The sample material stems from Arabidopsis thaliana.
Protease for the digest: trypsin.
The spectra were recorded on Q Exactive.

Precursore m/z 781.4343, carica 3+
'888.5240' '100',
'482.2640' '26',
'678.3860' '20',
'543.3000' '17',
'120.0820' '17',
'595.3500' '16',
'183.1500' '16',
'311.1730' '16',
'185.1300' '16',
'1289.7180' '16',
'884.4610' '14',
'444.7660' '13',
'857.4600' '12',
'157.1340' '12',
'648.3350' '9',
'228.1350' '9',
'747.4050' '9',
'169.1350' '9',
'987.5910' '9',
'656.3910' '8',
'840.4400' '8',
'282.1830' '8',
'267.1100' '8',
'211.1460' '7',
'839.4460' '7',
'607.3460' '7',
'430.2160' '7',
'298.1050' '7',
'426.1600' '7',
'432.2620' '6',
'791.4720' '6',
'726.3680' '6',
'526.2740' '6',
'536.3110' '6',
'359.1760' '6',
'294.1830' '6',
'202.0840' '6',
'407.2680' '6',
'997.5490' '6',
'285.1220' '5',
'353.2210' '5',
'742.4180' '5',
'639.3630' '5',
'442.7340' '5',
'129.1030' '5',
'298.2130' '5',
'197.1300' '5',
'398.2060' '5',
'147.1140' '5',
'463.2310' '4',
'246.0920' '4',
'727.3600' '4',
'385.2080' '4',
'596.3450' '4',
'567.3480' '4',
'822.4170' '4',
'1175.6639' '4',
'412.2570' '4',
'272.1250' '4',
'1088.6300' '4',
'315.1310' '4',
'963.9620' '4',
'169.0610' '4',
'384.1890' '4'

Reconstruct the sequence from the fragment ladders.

The precursor, m/z 781.4343 with charge state 3+, has neutral mass 2341.281 Da.

y-ion series, C-terminus onward, starting at 19.018 (water plus a proton):
y1 147.1140: +128.0962 = K
y2 294.1830: +147.0690 = F
y3 407.2680: +113.0850 = L/I
y4 536.3110: +129.0430 = E
y5 607.3460: +71.0350 = A
y6 678.3860: +71.0400 = A
y7 791.4720: +113.0860 = L/I
y8 888.5240: +97.0520 = P
y9 987.5910: +99.0670 = V
y10 1088.6300: +101.0390 = T
y11 1175.6639: +87.0339 = S
y12 1289.7180: +114.0541 = N
Last y ion to MH+: 1052.57 = a gap (residues unknown)

With a proton (1.007) as the starting point, the b ladder from the N-terminus reads:
b2 185.1300: +184.1227 = tentatively A + L/I, order unknown
b3 298.2130: +113.0830 = L/I
b4 412.2570: +114.0440 = N
b5 543.3000: +131.0430 = M
b6 656.3910: +113.0910 = L/I
b8 857.4600: +201.0690 = tentatively N + S, order unknown

The complement of y 1289.7180 lies 196.12 from b 857.4600: tentatively P + V, order unknown

These singly charged ions give only part of the sequence: <gap 184.1227>LNML<gap 201.0690><gap 196.12>NSTVPLAAELFK. Read L as L or I.

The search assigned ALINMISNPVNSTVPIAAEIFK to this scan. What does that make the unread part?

184.1227 Da is AL, whose residues add up to 184.121.
201.0690 Da is SN, whose residues add up to 201.075.
196.12 Da is PV, whose residues add up to 196.121.
The whole peptide comes to 2341.272 Da, against 2341.281 measured.

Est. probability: 0.99
Fragment matches:
- 147.11: y1
- 294.18: y2
- 407.27: y3
- 536.31: y4
- 607.35: y5
- 678.39: y6
- 791.47: y7
- 888.52: y8
- 444.77: y8++
- 987.59: y9
- 1088.63: y10
- 1175.66: y11
- 1289.72: y12
- 185.13: b2
- 298.21: b3
- 412.26: b4
- 543.30: b5
- 656.39: b6
- 857.46: b8
- 129.10: y1-H2O
- 526.27: b5-NH3
- 639.36: b6-NH3
- 839.45: b8-H2O
- 840.44: b8-NH3
- 157.13: a2
- 169.14: internal PV-CO
- 183.15: internal PI-CO
- 197.13: internal PV
- 202.08: internal SN
- 211.15: internal PI
- 228.14: internal IN
- 246.09: internal NM
- 272.13: internal AAE
- 282.18: internal PIA
- 311.17: internal NPV
- 353.22: internal PIAA
- 359.18: internal INM
- 385.21: internal STVP
- 398.21: internal SNPV
- 482.26: internal PIAAE
- 595.35: internal PIAAEI
- 120.08: immonium F